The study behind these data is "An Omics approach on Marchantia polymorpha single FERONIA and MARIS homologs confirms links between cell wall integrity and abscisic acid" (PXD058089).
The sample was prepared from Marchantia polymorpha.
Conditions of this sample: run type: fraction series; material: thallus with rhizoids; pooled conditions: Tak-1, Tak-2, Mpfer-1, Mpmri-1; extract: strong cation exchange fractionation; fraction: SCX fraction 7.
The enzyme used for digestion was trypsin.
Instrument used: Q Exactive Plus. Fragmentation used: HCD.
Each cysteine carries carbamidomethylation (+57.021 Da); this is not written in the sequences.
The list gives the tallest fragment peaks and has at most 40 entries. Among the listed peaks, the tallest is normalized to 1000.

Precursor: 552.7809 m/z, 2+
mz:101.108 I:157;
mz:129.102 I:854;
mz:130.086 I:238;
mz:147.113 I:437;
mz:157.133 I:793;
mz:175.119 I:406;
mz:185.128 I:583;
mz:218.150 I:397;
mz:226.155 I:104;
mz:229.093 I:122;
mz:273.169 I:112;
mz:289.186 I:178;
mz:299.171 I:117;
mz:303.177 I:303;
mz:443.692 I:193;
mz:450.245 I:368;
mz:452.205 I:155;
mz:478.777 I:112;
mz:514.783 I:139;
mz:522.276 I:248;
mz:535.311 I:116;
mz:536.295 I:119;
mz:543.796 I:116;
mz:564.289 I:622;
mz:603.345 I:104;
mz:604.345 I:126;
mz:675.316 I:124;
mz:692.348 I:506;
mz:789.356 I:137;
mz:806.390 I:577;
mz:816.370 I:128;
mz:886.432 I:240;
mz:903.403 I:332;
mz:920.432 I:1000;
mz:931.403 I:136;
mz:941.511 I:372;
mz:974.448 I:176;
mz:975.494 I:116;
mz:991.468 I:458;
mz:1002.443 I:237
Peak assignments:
* 920.432 = y7
* 157.133 = a2
* 564.289 = y4
* 185.128 = b2
* 806.390 = y6
* 692.348 = y5
* 991.468 = y8
* 175.119 = y1
* 450.245 = y3
* 903.403 = y7-17
* 303.177 = y2
* 974.448 = y8-17
* 452.205 = y7-17^2+
* 789.356 = y6-17
* 675.316 = y5-17
* 229.093 = internal-NN
* 299.171 = b3
Potential peptides: {"LANNQNFQR": "99%"}
Modified residues: none | Mass error: +0.0 ppm | Intensity explained: 58% | Bonds covered: 8 of 8 | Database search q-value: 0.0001 | Protein match: Uncharacterized protein (AXG93_1193s1150, A0A176WKY9) | Protein's organism: Marchantia polymorpha | Precursor neutral mass: 1103.547 Da | Residues the ladder does not order: none